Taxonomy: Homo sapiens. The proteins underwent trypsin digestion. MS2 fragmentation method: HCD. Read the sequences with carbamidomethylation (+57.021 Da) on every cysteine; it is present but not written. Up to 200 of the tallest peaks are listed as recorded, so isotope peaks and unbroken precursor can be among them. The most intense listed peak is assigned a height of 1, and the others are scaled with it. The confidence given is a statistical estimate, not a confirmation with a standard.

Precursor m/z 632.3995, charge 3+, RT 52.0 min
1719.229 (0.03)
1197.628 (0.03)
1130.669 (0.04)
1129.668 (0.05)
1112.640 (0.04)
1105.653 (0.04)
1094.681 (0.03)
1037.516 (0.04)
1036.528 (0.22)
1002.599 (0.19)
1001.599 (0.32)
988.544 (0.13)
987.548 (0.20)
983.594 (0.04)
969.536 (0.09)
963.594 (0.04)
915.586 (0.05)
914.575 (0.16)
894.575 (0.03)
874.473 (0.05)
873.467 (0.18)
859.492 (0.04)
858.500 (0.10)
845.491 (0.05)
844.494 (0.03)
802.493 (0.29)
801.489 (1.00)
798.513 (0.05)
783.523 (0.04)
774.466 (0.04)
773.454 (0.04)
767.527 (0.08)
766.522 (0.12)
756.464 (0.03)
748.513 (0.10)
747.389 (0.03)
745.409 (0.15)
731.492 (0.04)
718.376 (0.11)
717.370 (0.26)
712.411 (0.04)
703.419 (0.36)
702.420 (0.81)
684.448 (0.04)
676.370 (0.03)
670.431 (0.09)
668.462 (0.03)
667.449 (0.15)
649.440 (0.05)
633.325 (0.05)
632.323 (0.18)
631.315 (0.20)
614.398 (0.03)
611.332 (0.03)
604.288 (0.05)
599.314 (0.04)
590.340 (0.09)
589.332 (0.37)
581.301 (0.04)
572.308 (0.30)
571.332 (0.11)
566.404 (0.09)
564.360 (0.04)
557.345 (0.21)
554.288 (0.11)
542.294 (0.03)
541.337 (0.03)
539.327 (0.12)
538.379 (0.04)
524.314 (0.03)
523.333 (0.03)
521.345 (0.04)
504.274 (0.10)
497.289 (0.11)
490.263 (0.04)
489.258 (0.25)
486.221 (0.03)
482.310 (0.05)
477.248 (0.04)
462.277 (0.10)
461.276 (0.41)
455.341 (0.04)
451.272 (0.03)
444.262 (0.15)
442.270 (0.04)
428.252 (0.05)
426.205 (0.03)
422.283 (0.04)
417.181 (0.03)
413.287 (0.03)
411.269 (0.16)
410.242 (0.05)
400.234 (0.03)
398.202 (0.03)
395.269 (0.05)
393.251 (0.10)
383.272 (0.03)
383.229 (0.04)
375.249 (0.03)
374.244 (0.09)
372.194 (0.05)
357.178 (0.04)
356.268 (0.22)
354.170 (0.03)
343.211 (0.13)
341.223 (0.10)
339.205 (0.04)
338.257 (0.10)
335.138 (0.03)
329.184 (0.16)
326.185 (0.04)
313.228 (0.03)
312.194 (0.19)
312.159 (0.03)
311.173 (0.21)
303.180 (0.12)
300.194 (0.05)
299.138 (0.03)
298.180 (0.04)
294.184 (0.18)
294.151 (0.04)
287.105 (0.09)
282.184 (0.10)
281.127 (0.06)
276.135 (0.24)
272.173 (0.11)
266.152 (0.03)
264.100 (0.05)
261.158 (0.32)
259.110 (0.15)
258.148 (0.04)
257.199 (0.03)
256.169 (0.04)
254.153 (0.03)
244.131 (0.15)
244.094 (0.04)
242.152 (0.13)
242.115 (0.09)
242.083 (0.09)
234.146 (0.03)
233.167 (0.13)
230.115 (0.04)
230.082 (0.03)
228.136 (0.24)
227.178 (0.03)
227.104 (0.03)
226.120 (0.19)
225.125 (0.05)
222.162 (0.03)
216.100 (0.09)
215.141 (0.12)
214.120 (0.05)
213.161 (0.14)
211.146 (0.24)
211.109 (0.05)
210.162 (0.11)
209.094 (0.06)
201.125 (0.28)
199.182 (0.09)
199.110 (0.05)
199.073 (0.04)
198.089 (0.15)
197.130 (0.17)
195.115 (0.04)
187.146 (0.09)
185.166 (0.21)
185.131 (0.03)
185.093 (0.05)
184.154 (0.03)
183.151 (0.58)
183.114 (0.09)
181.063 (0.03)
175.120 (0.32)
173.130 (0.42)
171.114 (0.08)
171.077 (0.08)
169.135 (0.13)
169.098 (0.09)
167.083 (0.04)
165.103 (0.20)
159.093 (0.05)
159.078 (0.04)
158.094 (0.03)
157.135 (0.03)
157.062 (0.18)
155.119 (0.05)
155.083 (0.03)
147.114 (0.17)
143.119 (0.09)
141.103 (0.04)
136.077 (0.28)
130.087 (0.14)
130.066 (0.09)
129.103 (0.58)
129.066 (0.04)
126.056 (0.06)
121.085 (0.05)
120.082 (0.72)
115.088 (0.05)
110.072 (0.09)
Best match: KKVPITVQSIVIQSLNK, probability 99%
Elemental formula: C86H155N23O24 | Precursor mass error: +8.0 ppm | Explained intensity: 38% | From protein: Tectonic-1 (TCTN1, Q2MV58) | Residues whose order the peaks leave open: P4-I5
Annotation:
801.489: y7
702.420: y6
129.103: b2^2+
461.276: y4
589.332: y5
703.419: y6 M+1
261.158: y2
1001.599: y9
572.308: y5-17
802.493: y7 M+1
356.268: b3
311.173: int TVQ-18
312.194: int PIT
1002.599: y9 M+1
294.184: int PIT-18
147.114: y1
914.575: y8
329.184: int TVQ
244.131: y2-17
667.449: b6
130.087: y1-17
766.522: b7
539.327: int PITVQ
338.257: b3-18
282.184: int SIV-18
462.277: y4 M+1
748.513: b7-18
341.223: int VIQ
590.340: y5 M+1
374.244: y3
566.404: b5
767.527: b7 M+1
482.310: b9-18^2+
300.194: int SIV
1129.668: y10
915.586: y8 M+1
649.440: b6-18
428.252: int VQSI
1112.640: y10-17
442.270: int ITVQ
1130.669: y10 M+1
983.594: y9-18
894.575: b8
257.199: b2
375.249: y3 M+1